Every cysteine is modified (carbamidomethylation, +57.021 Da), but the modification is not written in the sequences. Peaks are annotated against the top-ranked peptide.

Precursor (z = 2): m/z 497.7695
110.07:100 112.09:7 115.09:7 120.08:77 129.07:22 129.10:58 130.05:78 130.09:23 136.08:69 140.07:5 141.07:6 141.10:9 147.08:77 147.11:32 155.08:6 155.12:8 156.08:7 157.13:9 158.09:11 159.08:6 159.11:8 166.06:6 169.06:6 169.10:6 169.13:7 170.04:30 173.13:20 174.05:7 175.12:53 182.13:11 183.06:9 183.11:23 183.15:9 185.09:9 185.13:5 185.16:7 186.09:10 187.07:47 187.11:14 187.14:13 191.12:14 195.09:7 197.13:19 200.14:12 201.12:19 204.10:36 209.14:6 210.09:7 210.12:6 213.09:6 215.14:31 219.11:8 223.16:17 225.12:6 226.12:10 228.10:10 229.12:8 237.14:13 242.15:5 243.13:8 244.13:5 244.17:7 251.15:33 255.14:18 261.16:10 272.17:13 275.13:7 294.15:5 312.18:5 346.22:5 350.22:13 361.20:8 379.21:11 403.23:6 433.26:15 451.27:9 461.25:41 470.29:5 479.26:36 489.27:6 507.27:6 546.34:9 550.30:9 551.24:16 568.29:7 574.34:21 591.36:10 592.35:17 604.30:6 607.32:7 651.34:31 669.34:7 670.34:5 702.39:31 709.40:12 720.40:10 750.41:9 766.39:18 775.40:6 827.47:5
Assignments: 147.08 [y1], 204.10 [y2], 275.13 [y3], 243.13 [b2], 479.26 [b4], 592.35 [b5], 720.40 [b6], 129.07 [y1-H2O], 130.05 [y1-NH3], 186.09 [y2-H2O], 187.07 [y2-NH3], 225.12 [b2-H2O], 461.25 [b4-H2O], 574.34 [b5-H2O], 702.39 [b6-H2O], 215.14 [a2], 451.27 [a4], 350.22 [IVH internal], 379.21 [HLQ internal], 110.07 [immonium H]
Possible sequences:
  EIVHLQAGQ, low, 50%
  EIVHIQAGQ, low, 50%

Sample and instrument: The study covers Spodoptera frugiperda and Trichoplusia ni. Recorded for this sample: strain: Sf21; material: cells; extract: tryptic peptides, high pH reversed-phase prefractionated; method: MaxQuant Andromeda peak list, HCD FTMS. The peptides result from digestion with trypsin. These are deconvoluted peaks, so an ion of higher charge, the precursor included, can appear at its 1+ m/z.